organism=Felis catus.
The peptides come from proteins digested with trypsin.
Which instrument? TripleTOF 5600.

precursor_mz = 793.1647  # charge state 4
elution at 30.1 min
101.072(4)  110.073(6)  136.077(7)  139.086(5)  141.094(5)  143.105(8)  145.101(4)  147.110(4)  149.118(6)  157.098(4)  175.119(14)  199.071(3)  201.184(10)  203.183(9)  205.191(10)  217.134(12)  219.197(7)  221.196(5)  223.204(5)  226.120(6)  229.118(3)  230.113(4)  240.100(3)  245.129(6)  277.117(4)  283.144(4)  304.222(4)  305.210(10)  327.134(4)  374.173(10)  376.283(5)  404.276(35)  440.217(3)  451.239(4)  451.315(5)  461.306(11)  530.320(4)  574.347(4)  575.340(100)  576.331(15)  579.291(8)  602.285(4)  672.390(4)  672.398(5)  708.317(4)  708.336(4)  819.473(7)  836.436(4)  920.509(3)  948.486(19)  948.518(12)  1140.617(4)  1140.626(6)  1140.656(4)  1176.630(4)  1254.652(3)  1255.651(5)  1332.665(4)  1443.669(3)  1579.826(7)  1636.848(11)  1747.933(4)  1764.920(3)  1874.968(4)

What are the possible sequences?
{"(itraq8)-VGNPFELDTQQGPQVDK(itraq8)EQFER": "very high, 99%"}

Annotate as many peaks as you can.
101.072 = Imm-Q, 175.119 = y(1), 217.134 = int(PF-28), 226.120 = y(3)(2+), 229.118 = int(LD), 230.113 = int(TQ), 245.129 = int(PF), 277.117 = int(FE), 374.173 = int(PFE), 376.283 = a(1), 404.276 = b(1), 440.217 = int(PQVD), 461.306 = b(2), 575.340 = b(3), 579.291 = y(4), 602.285 = int(PFELD), 672.398 = b(4), 708.336 = y(5), 819.473 = b(5), 920.509 = a(6), 948.518 = b(6), 1140.626 = y(6), 1176.630 = b(8), 1255.651 = y(7), 1579.826 = y(10), 1636.848 = y(11), 1764.920 = y(12), 1874.968 = y(13)-18

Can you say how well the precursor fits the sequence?
Using the theoretical m/z of 793.1648, one obtains an error of -0.1 ppm.

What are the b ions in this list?
b1, b2, b3, b4, b5, b6 and b8.

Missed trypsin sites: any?
The missed-cleavage count is 1, with no cut after K17.

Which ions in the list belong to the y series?
y1, y3, y4, y5, y6, y7, y10, y11 and y12.